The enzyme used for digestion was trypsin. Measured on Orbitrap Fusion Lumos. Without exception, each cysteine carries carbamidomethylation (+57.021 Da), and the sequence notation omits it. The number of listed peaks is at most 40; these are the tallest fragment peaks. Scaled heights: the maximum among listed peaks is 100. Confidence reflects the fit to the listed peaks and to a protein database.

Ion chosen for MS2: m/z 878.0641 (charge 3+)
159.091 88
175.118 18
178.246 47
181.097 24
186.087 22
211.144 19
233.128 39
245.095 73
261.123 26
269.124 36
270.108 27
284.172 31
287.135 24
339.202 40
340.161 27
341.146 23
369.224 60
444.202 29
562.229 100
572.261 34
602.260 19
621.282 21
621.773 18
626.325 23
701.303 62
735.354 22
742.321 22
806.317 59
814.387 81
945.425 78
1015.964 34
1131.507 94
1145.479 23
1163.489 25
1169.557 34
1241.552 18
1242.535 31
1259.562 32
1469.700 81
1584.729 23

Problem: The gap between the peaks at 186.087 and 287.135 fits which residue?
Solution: The spacing of 101.048 matches threonine (T), whose residue mass is 101.048.

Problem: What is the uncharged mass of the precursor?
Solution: 2631.170 Da, found by subtracting 1.00728 from the m/z and multiplying the difference by 3.

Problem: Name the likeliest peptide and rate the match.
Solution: QGTAPM[Oxidation]PYWDPLQWMIEQCHK, probability 0.99

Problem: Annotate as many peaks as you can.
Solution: {"immonium W": 159.091, "b2": 186.087, "internal PL": 211.144, "internal PY-CO": 233.128, "internal PM[Oxidation]": 245.095, "internal PY": 261.123, "b3-H2O": 269.124, "b3-NH3": 270.108, "y2": 284.172, "b3": 287.135, "internal PLQ": 339.202, "b4-H2O": 340.161, "b4-NH3": 341.146, "y3": 444.202, "internal PYWD": 562.229, "y4": 572.261, "b6": 602.260, "y9-H2O^2+": 621.282, "y9-NH3^2+": 621.773, "y5": 701.303, "y11^2+": 735.354, "internal PM[Oxidation]PYWD": 806.317, "y6": 814.387, "y7": 945.425, "y15^2+": 1015.964, "y8": 1131.507, "b10-H2O": 1145.479, "b10": 1163.489, "y9-H2O": 1241.552, "b11-H2O": 1242.535, "y9": 1259.562, "y11": 1469.700, "y12": 1584.729}

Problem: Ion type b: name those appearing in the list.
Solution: b2, b3, b6 and b10.

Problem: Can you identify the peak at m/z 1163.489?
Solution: m/z 1163.489 = b10; the first 10 residues (QGTAPMPYWD), charge 1+.